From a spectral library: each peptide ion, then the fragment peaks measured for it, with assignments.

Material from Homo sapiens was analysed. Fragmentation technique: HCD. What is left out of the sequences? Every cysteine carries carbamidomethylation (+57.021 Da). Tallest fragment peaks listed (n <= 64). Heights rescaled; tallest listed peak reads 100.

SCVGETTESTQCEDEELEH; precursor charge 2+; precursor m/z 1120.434
156.077; 52 y1
175.119; 6
185.092; 8
190.599; 5
201.668; 4
206.439; 6
213.033; 12
220.075; 15 a2
232.111; 9
248.070; 100 b2
249.098; 7
256.129; 34
267.109; 18 y2-H2O
270.108; 8 internal GET-H2O
285.119; 14 y2
286.140; 7 internal VGE
288.119; 9 internal GET
304.162; 19
347.138; 19 b3
371.155; 9
389.164; 6 internal GETT
398.204; 19 y3
404.158; 14 b4
406.446; 6
487.195; 6
505.205; 10 a5
517.858; 4
527.248; 18 y4
533.202; 11 b5
631.944; 5
634.246; 6 b6
638.275; 12 y5-H2O
656.290; 17 y5
663.189; 7
684.125; 4
699.273; 8
738.318; 5
771.310; 14 y6
841.472; 4
900.353; 7 y7
918.210; 4
990.040; 4
1019.013; 5
1060.384; 15 y8
1170.423; 6 y9-H2O
1171.412; 13 y9-NH3
1185.427; 5
1236.944; 4
1289.495; 16 y10
1290.478; 11
1376.527; 23 y11
1377.529; 24 y11 isotope
1423.823; 6
1431.016; 4
1505.549; 6 y12
1506.555; 6 y12 isotope
1542.126; 7
1596.164; 5
1606.590; 13 y13
1644.906; 4
1707.643; 9 y14
1708.618; 7
1749.683; 7
1893.715; 15 y16
How sure: confident, 99%